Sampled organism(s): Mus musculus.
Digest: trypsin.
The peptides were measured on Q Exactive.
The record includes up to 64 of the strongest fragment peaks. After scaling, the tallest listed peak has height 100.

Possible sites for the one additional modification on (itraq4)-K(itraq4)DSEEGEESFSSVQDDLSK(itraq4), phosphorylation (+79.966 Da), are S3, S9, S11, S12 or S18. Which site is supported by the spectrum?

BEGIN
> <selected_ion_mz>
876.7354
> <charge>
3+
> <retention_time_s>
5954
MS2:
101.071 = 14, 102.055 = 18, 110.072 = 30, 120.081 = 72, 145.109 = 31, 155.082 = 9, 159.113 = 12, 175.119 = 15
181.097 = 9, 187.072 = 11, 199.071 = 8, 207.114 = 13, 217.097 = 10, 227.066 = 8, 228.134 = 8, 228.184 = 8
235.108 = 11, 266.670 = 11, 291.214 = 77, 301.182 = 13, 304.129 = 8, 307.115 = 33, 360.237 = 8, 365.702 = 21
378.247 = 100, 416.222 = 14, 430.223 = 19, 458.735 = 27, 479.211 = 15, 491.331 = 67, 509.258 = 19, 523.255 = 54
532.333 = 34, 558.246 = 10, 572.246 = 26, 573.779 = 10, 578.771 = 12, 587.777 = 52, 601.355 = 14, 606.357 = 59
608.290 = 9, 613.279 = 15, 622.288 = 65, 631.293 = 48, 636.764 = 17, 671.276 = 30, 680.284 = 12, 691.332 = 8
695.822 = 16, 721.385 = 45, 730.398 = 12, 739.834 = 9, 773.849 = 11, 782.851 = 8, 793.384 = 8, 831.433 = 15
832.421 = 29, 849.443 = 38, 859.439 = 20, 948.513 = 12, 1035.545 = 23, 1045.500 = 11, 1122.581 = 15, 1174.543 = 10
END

Take b(5)^2 at 479.211, b(7)^2 at 572.246 and b(8)^2 at 636.764: this evidence fits S3 and not S9. Fits S3, not S11: b(5)^2 at 479.211, b(7)^2 at 572.246 and b(8)^2 at 636.764. Judged by b(7)^2 at 572.246, b(8)^2 at 636.764 and y(8) at 1035.545, the fit is to S3 and not to S12. The position is S3, as in (itraq4)-K(itraq4)DS(ph)EEGEESFSSVQDDLSK(itraq4).

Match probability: 99%
Ions assigned:
101.071,imm. Q
102.055,imm. E
120.081,imm. F
145.109,whole tag
187.072,internal-EG
207.114,internal-SF-CO
217.097,internal-SF-H2O
228.134,internal-VQ
235.108,internal-SF
266.670,b(2)^2
291.214,y(1)
301.182,b(3)-H3PO4^2
360.237,y(2)-H2O
365.702,b(4)-H3PO4^2
378.247,y(2)
416.222,y(6)-H2O^2
430.223,b(5)-H3PO4^2
458.735,b(6)-H3PO4^2
479.211,b(5)^2
491.331,y(3)
523.255,b(7)-H3PO4^2
532.333,b(2)
572.246,b(7)^2
587.777,b(8)-H3PO4^2
601.355,b(3)-H3PO4
606.357,y(4)
631.293,b(9)-H3PO4^2
636.764,b(8)^2
671.276,b(9)-H2O^2
680.284,b(9)^2
721.385,y(5)
730.398,b(4)-H3PO4
831.433,y(6)-H2O
832.421,y(6)-NH3
849.443,y(6)
859.439,b(5)-H3PO4
948.513,y(7)
1035.545,y(8)
1045.500,b(7)-H3PO4
1122.581,y(9)
1174.543,b(8)-H3PO4